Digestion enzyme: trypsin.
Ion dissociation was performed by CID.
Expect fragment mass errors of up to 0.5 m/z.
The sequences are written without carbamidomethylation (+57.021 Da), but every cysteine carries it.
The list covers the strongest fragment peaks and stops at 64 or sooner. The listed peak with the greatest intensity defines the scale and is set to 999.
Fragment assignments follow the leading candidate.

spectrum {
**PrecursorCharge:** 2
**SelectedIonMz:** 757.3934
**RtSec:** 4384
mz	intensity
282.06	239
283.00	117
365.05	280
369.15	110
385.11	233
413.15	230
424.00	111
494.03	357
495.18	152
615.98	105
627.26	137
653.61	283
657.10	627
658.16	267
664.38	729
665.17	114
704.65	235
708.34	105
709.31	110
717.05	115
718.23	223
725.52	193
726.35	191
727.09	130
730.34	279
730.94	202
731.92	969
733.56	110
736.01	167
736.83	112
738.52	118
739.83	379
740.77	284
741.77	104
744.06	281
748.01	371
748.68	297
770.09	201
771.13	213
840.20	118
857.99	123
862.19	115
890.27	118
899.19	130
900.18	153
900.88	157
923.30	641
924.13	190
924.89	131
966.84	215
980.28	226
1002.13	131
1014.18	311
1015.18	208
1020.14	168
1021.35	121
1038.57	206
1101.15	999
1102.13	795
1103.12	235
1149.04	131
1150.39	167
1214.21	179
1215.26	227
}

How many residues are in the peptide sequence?
Peptide length = 13 residues.

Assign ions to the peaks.
y3 +FAK	365.05
y4 +E	494.03
y5 +Y	657.10
y6 +L	770.09
y7 +E	899.19
y8 +D	1014.18
y9 +S	1101.15
y10 +L	1214.21
y11(2+) +L	664.38
b4	413.15
b7 +SDE	744.06
b9 +LY	1020.14
b3-18	282.06
a4	385.11
p-18(2+)	748.01
y4 iso1	495.18
y5 iso1	658.16
y8 iso1	1015.18
y9 iso1	1102.13

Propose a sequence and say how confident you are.
VSLLSDELYEFAK - 0.99

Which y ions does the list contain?
y3, y4, y5, y6, y7, y8, y9, y10 and y11.

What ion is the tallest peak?
Ion: y9. m/z: 1101.15. Corresponds to the last 9 residues (SDELYEFAK), charge 1+.

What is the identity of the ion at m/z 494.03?
The peak at m/z 494.03 is y4: the last 4 residues (EFAK), charge 1+.